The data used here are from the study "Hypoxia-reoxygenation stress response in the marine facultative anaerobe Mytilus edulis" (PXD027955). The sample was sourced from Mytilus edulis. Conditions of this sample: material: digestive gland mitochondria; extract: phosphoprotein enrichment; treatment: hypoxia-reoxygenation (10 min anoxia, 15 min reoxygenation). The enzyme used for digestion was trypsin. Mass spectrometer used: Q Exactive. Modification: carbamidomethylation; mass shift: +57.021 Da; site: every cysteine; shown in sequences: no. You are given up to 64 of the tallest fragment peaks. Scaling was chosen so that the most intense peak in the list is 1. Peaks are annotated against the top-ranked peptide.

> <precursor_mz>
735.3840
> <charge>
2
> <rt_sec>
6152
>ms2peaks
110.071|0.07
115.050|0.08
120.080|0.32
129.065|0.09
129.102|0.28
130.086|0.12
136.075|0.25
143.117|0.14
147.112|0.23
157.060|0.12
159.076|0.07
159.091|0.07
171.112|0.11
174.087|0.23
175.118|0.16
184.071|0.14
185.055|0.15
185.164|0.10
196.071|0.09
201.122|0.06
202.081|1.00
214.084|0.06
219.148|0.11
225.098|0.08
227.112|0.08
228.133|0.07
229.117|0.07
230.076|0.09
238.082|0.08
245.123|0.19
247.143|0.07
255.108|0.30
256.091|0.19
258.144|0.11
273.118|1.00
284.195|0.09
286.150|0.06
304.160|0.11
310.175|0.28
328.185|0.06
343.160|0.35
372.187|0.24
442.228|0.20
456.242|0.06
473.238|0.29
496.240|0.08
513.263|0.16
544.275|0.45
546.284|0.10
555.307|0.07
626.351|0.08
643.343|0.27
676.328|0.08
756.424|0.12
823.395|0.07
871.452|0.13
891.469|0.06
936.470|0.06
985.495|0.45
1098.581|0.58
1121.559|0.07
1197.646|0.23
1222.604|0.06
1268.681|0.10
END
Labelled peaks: 147.112: y1, 310.175: y2, 473.238: y3, 544.275: y4, 643.343: y5, 756.424: y6, 871.452: y7, 985.495: y8, 1098.581: y9, 1197.646: y10, 1268.681: y11, 202.081: b2, 273.118: b3, 372.187: b4, 129.102: y1-H2O, 130.086: y1-NH3, 184.071: b2-H2O, 185.055: b2-NH3, 255.108: b3-H2O, 256.091: b3-NH3, 174.087: a2, 245.123: a3, 143.117: int. AV-CO, 159.076: int. SA, 171.112: int. AV, 201.122: int. DI-CO, 228.133: int. LN, 229.117: int. DI, 230.076: int. ND, 258.144: int. SAV, 284.195: int. AVL, 328.185: int. DIV, 343.160: int. LND, 442.228: int. VLND, 456.242: int. LNDI, 136.075: immonium Y
Best hit: NSAVLNDIVAYYK (99%)
PTMs: none
Formula: C67H104N16O21
Calculated mass: 1468.7562 Da
Precursor error: -1.9 ppm
Intensity explained: 77%
Backbone bonds with an ion: 11 of 12
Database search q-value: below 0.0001
Order not fixed by the main ion series: N1-S2